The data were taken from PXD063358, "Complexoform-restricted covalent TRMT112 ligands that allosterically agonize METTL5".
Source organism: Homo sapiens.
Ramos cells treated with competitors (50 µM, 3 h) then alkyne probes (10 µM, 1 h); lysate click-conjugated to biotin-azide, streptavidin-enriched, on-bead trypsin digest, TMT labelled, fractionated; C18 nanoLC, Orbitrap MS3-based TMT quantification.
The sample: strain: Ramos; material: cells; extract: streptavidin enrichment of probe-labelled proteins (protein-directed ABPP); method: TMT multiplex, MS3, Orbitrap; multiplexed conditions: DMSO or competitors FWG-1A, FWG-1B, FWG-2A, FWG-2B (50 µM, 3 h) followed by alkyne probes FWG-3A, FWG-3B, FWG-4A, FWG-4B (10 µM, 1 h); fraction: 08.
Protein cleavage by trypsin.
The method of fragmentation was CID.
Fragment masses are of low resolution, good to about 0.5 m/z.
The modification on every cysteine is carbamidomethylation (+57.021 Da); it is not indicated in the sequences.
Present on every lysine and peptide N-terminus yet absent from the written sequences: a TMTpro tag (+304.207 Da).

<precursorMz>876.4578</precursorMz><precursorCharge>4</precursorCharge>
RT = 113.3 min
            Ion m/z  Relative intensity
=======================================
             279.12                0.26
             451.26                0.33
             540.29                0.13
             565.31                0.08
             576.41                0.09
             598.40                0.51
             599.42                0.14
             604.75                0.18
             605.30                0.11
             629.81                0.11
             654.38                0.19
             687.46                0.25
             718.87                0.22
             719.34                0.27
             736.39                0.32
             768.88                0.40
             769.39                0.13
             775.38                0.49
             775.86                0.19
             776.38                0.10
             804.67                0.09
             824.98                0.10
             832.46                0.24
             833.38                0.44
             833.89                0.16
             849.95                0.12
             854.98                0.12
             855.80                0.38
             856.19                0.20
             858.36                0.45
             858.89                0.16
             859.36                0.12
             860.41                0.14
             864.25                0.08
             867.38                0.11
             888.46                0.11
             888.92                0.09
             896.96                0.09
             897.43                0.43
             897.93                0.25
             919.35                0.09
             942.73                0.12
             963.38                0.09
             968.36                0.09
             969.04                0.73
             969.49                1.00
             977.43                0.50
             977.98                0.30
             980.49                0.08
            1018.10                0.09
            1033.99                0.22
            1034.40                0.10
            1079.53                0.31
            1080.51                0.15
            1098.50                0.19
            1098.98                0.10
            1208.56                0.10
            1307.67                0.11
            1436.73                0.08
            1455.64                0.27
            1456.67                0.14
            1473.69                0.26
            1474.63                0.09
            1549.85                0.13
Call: SIACPFVEVEICGAEYDNNKFK, probability 0.99
Modified residues: only the fixed ones
Chemical formula: C138[13C]21H247N31[15N]6O46S2
Error: -2.1 ppm
Share of listed intensity explained: 43%
Backbone bonds with an ion: 16 of 21
From protein: 1-phosphatidylinositol 4,5-bisphosphate phosphodiesterase gamma-2 (PLCG2, P16885)
Residues: 1079-1100
Protein's organism: Homo sapiens
Neutral mass: 3501.802 Da
Order not shown by the fragments: S1-A3, G13-A14, N18-K20
Peak assignments: 598.40: y2, 977.43: y11^2+, 775.38: b11^2+, 833.38: b5, 897.43: y10^2+, 768.88: y7^2+, 855.80: b12^2+, 451.26: y1, 736.39: b4, 1079.53: b7, 687.46: y6^2+, 1033.99: y12^2+, 1098.50: y13^2+, 1080.51: b7 isotope, 599.42: y2 isotope, 1549.85: b11, 1307.67: b9, 629.81: y5^2+, 1208.56: b8, 576.41: b3, 919.35: b14^2+, 980.49: b6, 1436.73: b10